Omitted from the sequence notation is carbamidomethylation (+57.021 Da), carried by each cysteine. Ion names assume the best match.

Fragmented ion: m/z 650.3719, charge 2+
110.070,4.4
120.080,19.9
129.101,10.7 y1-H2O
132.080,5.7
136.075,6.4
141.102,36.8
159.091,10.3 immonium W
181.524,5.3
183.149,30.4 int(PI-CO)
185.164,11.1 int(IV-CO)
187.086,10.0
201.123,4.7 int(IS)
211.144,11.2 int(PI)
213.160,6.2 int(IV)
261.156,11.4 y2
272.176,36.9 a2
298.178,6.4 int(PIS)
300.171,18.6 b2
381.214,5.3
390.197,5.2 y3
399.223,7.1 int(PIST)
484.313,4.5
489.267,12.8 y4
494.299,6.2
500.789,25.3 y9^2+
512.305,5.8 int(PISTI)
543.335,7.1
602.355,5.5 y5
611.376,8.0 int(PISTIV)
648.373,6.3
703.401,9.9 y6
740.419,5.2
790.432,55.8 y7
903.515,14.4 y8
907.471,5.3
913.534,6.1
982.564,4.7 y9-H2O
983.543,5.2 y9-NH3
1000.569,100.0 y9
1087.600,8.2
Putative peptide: IWPISTIVENK, 99%
Molecular formula: C61H98N14O17; Error: +4.5 ppm; Intensity explained: 75%; From protein: TDC1, putative (TGME49_244370, A0A125YIE1); Residues: 475-485; Species: Toxoplasma gondii; Order not shown by the fragments: I1-W2, N10-K11

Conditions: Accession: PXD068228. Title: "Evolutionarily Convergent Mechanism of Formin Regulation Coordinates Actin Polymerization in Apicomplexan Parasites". Sample organism: Toxoplasma gondii ME49. Sample details: strain: ME49; extract: in-gel tryptic digest. Protein cleavage by trypsin. Mass spectrometer: Orbitrap Eclipse.